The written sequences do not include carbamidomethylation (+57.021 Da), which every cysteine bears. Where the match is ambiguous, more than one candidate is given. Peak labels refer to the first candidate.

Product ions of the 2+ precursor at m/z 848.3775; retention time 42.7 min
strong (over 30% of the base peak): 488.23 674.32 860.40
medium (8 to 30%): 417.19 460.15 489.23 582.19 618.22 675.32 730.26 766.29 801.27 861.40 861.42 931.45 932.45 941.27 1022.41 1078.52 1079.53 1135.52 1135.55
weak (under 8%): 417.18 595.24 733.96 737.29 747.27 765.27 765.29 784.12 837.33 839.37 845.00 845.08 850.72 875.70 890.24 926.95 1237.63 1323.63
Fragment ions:
| m/z | ion |
|---|---|
| 417.19 | y4 |
| 460.15 | b4 |
| 488.23 | y5 |
| 489.23 | y5 isotope |
| 618.22 | b6 |
| 674.32 | y6 |
| 675.32 | y6 isotope |
| 737.29 | a7 |
| 747.27 | b7-H2O |
| 765.27 | b7 |
| 839.37 | precursor-H2O++ |
| 860.40 | y7 |
| 861.40 | y7 isotope |
| 931.45 | y8 |
| 932.45 | y8 isotope |
| 1022.41 | b9 |
| 1078.52 | y9 |
| 1135.55 | y10 |
| 1323.63 | y12 |
Ranked matches:
#1 DQESTGFAWWAGNAR, 99%
Mods: none; Elemental formula: C75H102N22O24; Theoretical neutral mass: 1694.7437 Da; Matched intensity: 70%; Protein match: Photosystem II CP43 reaction center protein (psbC, P05700); Location: 15-29; Precursor neutral mass: 1694.740 Da; Residues whose order the peaks leave open: D1-E3, G12-R15

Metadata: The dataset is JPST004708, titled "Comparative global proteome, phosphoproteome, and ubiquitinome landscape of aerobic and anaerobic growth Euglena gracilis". Source species: Euglena gracilis. The sample: strain: NIES-48; material: cells; treatment: anaerobic (sealed, dark, no shaking, 2 days); medium: nitrogen-free modified Cramer-Myers medium pH 3.5; extract: K-epsilon-GG ubiquitin remnant peptide enrichment; method: timsTOF HT, 60 min gradient, DDA. Proteolytic enzyme: trypsin. Fragment m/z values are accurate only to about 0.5.